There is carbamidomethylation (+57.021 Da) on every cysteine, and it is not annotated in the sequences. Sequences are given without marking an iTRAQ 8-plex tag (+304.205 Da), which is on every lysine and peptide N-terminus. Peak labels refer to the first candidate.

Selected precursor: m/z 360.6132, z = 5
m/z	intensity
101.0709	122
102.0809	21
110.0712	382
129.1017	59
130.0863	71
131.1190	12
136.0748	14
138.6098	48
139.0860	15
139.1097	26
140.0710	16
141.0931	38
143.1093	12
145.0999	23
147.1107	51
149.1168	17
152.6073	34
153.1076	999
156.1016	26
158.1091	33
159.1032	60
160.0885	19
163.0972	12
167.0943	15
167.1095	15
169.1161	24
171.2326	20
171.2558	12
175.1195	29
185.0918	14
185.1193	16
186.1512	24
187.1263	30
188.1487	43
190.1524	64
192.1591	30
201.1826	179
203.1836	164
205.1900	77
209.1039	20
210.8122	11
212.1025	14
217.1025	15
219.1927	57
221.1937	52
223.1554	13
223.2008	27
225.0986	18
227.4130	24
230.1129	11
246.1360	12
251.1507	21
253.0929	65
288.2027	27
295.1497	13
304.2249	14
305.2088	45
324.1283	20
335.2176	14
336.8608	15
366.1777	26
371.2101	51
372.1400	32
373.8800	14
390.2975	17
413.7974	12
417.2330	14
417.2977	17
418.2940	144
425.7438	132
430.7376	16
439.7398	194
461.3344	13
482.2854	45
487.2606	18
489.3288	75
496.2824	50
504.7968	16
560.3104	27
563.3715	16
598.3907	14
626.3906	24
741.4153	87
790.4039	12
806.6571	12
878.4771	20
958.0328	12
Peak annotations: 418.2940 b_1 +L | 489.3288 b_2 +A | 626.3906 b_3 +H | 741.4153 b_4 +D | 371.2101 b_4++ | 878.4771 b_5 +H | 439.7398 b_5++ | 496.2824 b_6++ +L | 560.3104 b_7++ +Q | 373.8800 b_7+++ | 430.7376 b_5-H2O++ | 390.2975 a_1 | 461.3344 a_2 | 598.3907 a_3 | 324.1283 int AHD | 366.1777 int DHL | 101.0709 imm. Q | 110.0712 imm. H | 305.2088 cleaved tag
ID: LAHDHLQQTK
Match confidence: strong
Modified residues: only the fixed ones | Mass error: -0.8 ppm | Backbone bonds with an ion: 7 of 9 | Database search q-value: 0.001 | Measured neutral mass: 1798.030 Da | Residues the ladder does not order: Q8-K10

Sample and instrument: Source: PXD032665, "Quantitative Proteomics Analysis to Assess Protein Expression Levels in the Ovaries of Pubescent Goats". Sample origin: Capra hircus. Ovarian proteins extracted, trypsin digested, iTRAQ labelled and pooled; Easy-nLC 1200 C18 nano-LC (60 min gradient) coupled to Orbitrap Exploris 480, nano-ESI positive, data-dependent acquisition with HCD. Sample conditions: strain: Anhui white goat; material: ovary; itraq mix: prepubertal and pubertal ovaries. Digestion: trypsin.